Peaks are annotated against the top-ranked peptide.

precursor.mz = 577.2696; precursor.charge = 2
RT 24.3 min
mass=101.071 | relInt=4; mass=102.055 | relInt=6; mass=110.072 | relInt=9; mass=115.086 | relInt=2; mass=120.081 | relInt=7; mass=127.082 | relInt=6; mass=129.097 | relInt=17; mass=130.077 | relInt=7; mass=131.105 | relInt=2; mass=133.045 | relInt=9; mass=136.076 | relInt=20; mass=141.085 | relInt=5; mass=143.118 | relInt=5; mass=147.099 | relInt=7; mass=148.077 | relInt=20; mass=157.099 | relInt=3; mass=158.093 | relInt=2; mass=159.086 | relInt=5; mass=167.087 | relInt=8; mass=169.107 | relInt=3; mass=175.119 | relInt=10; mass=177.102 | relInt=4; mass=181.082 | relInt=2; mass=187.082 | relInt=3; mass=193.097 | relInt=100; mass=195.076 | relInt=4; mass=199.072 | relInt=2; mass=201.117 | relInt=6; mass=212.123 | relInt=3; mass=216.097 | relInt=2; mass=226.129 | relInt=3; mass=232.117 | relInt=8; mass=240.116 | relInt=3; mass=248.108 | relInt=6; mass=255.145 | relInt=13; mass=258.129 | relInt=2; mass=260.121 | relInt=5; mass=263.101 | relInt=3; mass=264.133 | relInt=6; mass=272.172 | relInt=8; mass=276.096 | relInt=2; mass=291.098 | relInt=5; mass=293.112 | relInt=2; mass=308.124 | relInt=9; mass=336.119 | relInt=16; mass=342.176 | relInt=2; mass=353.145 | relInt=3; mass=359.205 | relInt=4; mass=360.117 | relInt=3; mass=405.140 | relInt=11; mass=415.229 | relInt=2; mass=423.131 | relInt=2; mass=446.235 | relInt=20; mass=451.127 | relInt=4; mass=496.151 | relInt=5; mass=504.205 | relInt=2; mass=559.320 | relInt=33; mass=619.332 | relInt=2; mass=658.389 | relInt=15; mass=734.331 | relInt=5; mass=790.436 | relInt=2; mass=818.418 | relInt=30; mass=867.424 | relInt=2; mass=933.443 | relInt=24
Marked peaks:
mz,ion
175.119,y1 +R
272.172,y2 +P
359.205,y3 +S
446.235,y4 +S
559.320,y5 +I
658.389,y6 +V
818.418,y7 +C[Carbamidomethyl]
933.443,y8 +D
336.119,b2 +[Carbamidomethyl]-YD
496.151,b3 +C[Carbamidomethyl]
158.093,y1-NH3
255.145,y2-NH3
342.176,y3-NH3
193.097,a1
308.124,a2
136.076,Imm-Y
Putative IDs:
1) [Carbamidomethyl]-YDC[Carbamidomethyl]VISSPR [very likely, 85%]
Modified residues: carbamidomethylation on the N-terminus and carbamidomethylation on C3
Chemical formula: C48H76N14O17S
Calculated mass: 1152.5234 Da
Intensity explained: 57%
Backbone bonds with an ion: 8 of 8
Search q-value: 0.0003
From protein: Multifunctional procollagen lysine hydroxylase and glycosyltransferase LH3 (PLOD3, O60568)
Observed mass: 1152.525 Da
Order not fixed by the main ion series: none

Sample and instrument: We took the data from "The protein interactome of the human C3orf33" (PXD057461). The sample comes from Homo sapiens. Sample conditions: strain: U2OS; material: cells; genotype: stable expression of 3xFlag-tagged C3orf33; treatment: anti-Flag affinity purification; medium: DMEM high glucose with 10% FBS; extract: anti-Flag bead eluate (3xFlag peptide competition). Protease used: trypsin. Acquired on Q Exactive.